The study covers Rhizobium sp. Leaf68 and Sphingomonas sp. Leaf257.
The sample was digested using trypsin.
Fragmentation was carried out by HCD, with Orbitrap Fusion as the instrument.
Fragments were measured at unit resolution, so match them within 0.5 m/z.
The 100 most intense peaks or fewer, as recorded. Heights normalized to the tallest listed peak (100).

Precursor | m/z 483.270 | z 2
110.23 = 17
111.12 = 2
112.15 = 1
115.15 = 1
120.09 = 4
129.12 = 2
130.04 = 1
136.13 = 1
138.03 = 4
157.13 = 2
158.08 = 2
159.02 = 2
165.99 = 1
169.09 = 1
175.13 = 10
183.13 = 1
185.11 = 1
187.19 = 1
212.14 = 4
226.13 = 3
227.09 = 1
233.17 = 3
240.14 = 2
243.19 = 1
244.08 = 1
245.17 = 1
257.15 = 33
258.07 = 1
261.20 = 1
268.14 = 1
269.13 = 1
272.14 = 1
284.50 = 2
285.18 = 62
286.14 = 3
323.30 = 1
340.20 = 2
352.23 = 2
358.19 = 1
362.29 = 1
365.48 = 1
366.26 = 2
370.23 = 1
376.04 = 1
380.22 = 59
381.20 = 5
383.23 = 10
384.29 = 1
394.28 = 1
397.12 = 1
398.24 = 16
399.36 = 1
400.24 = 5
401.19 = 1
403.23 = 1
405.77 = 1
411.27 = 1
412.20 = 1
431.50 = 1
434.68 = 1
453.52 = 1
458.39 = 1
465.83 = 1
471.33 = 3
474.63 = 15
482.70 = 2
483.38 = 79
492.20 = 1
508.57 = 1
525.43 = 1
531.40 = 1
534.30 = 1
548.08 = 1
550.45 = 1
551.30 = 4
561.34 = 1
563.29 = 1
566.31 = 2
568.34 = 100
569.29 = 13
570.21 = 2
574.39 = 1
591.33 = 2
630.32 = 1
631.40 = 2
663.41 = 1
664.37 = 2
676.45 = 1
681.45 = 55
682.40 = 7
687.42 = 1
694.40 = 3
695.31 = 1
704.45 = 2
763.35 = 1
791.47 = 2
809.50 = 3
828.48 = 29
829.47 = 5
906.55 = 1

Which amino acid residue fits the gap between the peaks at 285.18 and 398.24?
Gap 113.06: leucine or isoleucine (L/I), residue mass 113.08.

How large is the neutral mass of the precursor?
Neutral mass = 2 × (m/z − 1.00728) = 964.525 Da.

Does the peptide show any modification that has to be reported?
No, there is none to report.

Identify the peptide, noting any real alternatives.
HFIPAPQR (99%)

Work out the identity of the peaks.
120.09 → F immonium
158.08 → y1-NH3+
175.13 → y1+
257.15 → a2+
285.18 → b2+
380.22 → b3-H2O+
383.23 → y3-NH3+
384.29 → y3-NH3+ 13C
398.24 → b3+
399.36 → b3+ 13C
400.24 → y3+
401.19 → y3+ 13C
471.33 → y4+
551.30 → y5-NH3+
566.31 → b5+
568.34 → y5+
569.29 → y5+ 13C
664.37 → y6-NH3+
681.45 → y6+
682.40 → y6+ 13C
828.48 → y7+
829.47 → y7+ 13C

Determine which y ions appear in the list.
y1, y3, y4, y5, y6 and y7.